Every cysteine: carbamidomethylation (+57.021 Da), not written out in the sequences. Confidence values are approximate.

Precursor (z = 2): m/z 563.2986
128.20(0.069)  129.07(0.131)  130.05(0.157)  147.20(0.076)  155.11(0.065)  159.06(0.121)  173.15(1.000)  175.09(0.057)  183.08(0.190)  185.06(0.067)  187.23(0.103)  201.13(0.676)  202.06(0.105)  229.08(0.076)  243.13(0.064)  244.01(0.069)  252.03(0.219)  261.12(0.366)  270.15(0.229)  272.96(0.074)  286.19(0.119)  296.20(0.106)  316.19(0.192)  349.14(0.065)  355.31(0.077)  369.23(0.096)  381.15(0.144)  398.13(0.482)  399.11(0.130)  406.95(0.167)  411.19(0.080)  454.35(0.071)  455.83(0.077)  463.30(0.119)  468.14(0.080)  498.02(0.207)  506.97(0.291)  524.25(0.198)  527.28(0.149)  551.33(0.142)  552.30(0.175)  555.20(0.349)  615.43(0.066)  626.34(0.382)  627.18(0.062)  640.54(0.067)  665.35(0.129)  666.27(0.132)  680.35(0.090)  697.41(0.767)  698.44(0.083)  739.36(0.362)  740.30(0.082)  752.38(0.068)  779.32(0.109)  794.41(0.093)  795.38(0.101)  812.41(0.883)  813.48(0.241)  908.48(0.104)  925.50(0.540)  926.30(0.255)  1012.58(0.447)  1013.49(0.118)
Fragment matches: 147.20 = y1 +K, 261.12 = y2 +N, 398.13 = y3 +H, 527.28 = y4 +E, 697.41 = y6 +GL, 349.14 = y6^2+, 812.41 = y7 +D, 406.95 = y7^2+, 925.50 = y8 +L, 463.30 = y8^2+, 1012.58 = y9 +S, 506.97 = y9^2+, 201.13 = b2 +LS, 129.07 = y1-H2O, 130.05 = y1-NH3, 243.13 = y2-H2O, 381.15 = y3-NH3, 680.35 = y6-NH3, 794.41 = y7-H2O, 795.38 = y7-NH3, 908.48 = y8-NH3, 454.35 = y8-H2O^2+, 183.08 = b2-H2O, 296.20 = b3-H2O, 411.19 = b4-H2O, 468.14 = b5-H2O, 173.15 = a2, 286.19 = a3, 555.20 = p-NH3^2+, 399.11 = y3 isotope, 698.44 = y6 isotope, 813.48 = y7 isotope, 926.30 = y8 isotope, 1013.49 = y9 isotope
Rank 1: LSLDGLEHNK
Confidence in the match: very strong
Competing matches: none
Calculated monoisotopic mass: 1124.5826 Da
Error: +0.1 ppm
Backbone bonds with an ion: 8 of 9
Protein: NADP-dependent 3-hydroxy acid dehydrogenase YdfG (MSMEI_4605, I7GCS8)
Position in protein: 221-230
Taxon: Mycolicibacterium smegmatis
Precursor neutral mass: 1124.583 Da
Stretches of unproven order: G5-L6

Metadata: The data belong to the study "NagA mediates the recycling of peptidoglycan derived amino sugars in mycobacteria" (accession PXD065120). Taxon: Mycolicibacterium smegmatis. Conditions of this sample: material: whole cells; medium: Middlebrook 7H9; time: mid-exponential phase (OD600 0.8); genotype: wild type. Proteins were cut into peptides with trypsin. These spectra were measured on Orbitrap Fusion. Fragment tolerance: 0.5 m/z.